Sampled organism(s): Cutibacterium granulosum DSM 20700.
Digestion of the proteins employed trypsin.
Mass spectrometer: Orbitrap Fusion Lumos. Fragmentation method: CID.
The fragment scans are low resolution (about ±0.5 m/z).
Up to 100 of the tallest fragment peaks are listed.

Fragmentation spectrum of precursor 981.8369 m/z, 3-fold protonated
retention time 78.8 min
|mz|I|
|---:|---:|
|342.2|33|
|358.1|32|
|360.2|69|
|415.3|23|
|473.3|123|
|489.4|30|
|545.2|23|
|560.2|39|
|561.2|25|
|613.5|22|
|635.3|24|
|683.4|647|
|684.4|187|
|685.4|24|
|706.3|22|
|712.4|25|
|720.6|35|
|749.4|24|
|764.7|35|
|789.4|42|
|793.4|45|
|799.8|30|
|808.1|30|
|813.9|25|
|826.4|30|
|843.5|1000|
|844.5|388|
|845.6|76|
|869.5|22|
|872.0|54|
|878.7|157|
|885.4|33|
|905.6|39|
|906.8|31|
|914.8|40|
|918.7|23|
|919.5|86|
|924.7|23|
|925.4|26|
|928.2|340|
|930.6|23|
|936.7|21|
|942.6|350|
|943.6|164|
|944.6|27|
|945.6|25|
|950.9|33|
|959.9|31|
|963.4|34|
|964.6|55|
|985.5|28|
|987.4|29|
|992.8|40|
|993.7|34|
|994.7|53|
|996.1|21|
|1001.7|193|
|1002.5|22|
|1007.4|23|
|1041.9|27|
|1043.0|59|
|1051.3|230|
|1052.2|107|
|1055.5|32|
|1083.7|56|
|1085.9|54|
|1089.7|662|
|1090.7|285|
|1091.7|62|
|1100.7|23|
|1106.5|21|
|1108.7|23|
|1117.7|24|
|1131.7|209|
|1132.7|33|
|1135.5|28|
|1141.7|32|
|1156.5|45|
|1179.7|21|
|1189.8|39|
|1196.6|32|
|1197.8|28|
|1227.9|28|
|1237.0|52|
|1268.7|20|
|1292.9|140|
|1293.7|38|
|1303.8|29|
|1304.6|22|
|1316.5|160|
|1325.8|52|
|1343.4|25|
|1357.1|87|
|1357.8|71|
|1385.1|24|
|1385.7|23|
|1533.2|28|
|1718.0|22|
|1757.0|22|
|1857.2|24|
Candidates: {"LEYAGVDHVVIEDLSDVFVC[Carbamidomethyl]PLLQGR": "99%"}
PTMs: carbamidomethylation on C20
Molecular formula: C132H207N33O41S
Calculated mass: 2942.4848 Da
Precursor mass error: +1.4 ppm
Explained intensity: 65%
Measured neutral mass: 2942.489 Da
Residues whose order the peaks leave open: L1-V10, D13-S15, P21-L22, G25-R26
Peak assignments: 843.5 y7, 1089.7 y9, 683.4 y6, 844.5 y7 isotope, 942.6 y8, 928.2 b17++, 1090.7 y9 isotope, 1051.3 b19++, 1001.7 b18++, 684.4 y6 isotope, 943.6 y8 isotope, 878.7 b16++, 1292.9 b23++, 473.3 y4, 1357.1 b24++, 919.5 b17-H2O++ or b17-NH3++, 360.2 y3, 1083.7 b10, 1325.8 b12, 1196.6 b11, 826.4 y7-NH3, 1303.8 y11, 1197.8 b11 isotope, 1304.6 y11 isotope